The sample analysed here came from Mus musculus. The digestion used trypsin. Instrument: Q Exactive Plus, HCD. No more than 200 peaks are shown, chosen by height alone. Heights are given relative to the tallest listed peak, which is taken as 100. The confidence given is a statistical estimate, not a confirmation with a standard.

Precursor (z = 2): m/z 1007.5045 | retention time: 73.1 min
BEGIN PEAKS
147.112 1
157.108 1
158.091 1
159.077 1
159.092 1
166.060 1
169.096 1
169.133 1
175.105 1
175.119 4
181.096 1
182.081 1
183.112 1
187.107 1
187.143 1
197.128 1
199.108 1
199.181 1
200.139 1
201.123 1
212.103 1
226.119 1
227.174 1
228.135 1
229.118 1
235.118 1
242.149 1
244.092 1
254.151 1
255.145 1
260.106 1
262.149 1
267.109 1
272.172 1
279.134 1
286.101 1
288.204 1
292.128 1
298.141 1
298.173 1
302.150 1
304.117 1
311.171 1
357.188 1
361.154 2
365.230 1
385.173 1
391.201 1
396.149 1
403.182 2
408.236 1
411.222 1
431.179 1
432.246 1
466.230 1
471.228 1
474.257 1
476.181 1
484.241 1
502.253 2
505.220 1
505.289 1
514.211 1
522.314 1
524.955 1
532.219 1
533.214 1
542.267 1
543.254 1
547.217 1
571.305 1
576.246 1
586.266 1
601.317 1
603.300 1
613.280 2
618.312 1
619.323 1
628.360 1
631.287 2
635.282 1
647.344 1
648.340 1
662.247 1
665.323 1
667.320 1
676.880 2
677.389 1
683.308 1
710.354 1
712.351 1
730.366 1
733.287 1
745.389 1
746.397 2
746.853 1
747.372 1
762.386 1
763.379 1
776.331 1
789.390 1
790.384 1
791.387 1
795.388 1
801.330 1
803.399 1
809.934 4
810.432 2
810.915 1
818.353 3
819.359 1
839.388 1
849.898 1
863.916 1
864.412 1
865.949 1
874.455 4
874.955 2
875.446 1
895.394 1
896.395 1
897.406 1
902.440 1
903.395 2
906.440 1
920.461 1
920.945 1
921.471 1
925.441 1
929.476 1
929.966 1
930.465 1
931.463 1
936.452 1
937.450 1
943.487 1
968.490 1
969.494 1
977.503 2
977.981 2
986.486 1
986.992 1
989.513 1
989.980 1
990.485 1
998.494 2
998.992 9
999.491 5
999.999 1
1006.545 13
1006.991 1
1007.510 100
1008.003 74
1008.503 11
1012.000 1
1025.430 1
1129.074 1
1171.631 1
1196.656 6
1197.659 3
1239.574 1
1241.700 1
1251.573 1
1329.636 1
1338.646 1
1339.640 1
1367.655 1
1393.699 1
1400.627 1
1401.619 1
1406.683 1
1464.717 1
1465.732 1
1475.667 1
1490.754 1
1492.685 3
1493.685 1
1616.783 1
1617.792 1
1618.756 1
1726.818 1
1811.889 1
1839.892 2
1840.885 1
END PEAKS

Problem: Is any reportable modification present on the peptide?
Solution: No, none to report.

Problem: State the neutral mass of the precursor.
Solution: The m/z less the proton mass (1.00728), all multiplied by 2, is 2012.994 Da.

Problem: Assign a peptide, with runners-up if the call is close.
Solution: HEEHERPPFVAYPHLR
Assignment confidence: high, 99%
Close rivals: none close

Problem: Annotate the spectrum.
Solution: 1007.51 -> prec++, 1008.00 -> prec++ M+1, 1008.50 -> prec++ M+2, 998.99 -> prec-NH3++, 1196.66 -> y10+, 999.49 -> prec-NH3++ M+1, 175.12 -> y1+, 874.46 -> y14++, 809.93 -> y13++, 818.35 -> b6+, 1197.66 -> y10+ M+1, 1492.69 -> b12+, 676.88 -> y11++, 874.96 -> y14++ M+1, 810.43 -> y13++ M+1, 1839.89 -> b15+, 998.49 -> prec-H2O++, 662.25 -> b5+, 522.31 -> y4+, 1493.69 -> b12+ M+1, 920.46 -> b15++, 505.29 -> y4-NH3+, 267.11 -> b2+, 1811.89 -> a15+, 235.12 -> internal PH, 1329.64 -> b11+, 1000.00 -> prec-NH3++ M+2, 865.95 -> y14-NH3++, 819.36 -> b6+ M+1, 801.33 -> b6-NH3+, 1840.89 -> b15+ M+1, 746.85 -> b12++, 665.32 -> b11++, 1475.67 -> b12-NH3+, 864.41 -> b14++ M+1, 863.92 -> b14++, 396.15 -> b3+, 795.39 -> b13++, 1726.82 -> b14+, 288.20 -> y2+, 930.47 -> y15-H2O++ M+1, 158.09 -> y1-NH3+, 929.97 -> y15-H2O++, 408.24 -> y3-NH3+, 157.11 -> y1-H2O+, 533.21 -> b4+

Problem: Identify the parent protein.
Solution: Cytochrome c oxidase subunit 6A1, mitochondrial (Cox6a1, P43024), residues 65 to 80.

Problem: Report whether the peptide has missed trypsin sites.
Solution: The peptide contains none.